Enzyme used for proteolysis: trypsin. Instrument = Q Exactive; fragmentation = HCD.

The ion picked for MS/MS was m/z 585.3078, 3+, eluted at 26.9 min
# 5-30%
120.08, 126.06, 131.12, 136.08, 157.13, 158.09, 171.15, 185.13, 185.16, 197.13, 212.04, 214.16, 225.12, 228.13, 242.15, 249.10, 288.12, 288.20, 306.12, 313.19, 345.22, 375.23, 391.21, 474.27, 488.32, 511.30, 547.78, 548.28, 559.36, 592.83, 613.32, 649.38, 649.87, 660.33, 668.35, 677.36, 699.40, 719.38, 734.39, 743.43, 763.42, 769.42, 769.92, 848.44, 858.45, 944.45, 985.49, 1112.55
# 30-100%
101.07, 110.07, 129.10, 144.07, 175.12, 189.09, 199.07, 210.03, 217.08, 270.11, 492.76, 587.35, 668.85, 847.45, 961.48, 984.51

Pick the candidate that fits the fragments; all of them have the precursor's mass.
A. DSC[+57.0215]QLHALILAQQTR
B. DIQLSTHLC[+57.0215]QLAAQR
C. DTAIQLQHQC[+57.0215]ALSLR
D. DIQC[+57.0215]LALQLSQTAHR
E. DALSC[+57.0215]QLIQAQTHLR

DTAIQLQHQC[+57.0215]ALSLR, choice C. Matched b and y ions: 1 for A, 1 for B, 14 for C, 1 for D and 2 for E.

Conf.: 0.99
Marked peaks:
199.07 b2-H2O
270.11 b3-H2O
175.12 y1
189.09 a2
668.85 y11-NH3^2+
110.07 Imm-H
847.45 y7
984.51 y8
217.08 b2
492.76 y8^2+
101.07 Imm-Q
157.13 int. AI-CO
548.28 y9-NH3^2+
288.12 b3
668.35 y11-H2O^2+
242.15 int. IQ
719.38 y6
547.78 y9-H2O^2+
375.23 y3
313.19 int. AIQ
158.09 y1-NH3
559.36 y5
613.32 y10^2+
769.42 y13^2+
185.13 int. AI
214.16 int. IQ-CO
488.32 y4
677.36 y11^2+
288.20 y2